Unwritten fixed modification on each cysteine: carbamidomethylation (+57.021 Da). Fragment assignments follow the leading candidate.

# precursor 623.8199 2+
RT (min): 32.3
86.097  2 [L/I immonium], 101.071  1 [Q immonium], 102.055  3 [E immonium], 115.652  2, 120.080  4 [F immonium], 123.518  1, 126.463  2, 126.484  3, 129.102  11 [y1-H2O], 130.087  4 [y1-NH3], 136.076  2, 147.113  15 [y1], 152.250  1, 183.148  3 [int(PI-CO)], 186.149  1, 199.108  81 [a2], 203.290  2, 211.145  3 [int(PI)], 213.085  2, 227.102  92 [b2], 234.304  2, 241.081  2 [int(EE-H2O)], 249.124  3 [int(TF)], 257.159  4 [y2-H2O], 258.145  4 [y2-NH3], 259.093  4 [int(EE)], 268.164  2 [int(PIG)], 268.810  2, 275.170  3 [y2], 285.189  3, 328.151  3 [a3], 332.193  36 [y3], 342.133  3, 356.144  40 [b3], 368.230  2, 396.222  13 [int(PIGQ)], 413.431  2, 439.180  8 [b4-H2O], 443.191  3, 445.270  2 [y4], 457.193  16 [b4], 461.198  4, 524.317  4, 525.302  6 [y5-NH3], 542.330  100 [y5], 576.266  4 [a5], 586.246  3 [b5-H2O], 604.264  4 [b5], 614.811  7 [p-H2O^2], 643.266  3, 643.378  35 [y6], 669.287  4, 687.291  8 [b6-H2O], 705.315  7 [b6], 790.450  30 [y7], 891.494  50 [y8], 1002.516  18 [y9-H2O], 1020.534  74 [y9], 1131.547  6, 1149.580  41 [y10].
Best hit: PEETFTPIGQK
Conf.: near certain
Chemical formula: C56H87N13O19 | Theoretical neutral mass: 1245.6241 Da | Precursor error: +0.9 ppm | Bond coverage: 10 of 10 | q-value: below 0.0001 | Species: Sordaria macrospora | Neutral mass: 1245.625 Da

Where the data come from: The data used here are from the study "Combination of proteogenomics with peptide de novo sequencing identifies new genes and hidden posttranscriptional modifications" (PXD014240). Sample from Sordaria macrospora. The sample: strain: R19027 (wild type); genotype: wild type; genome: PRJNA391581; material: mycelium; time: 7 days; medium: BMM liquid medium; method: trypsin digestion, pH 8. The protease used was trypsin.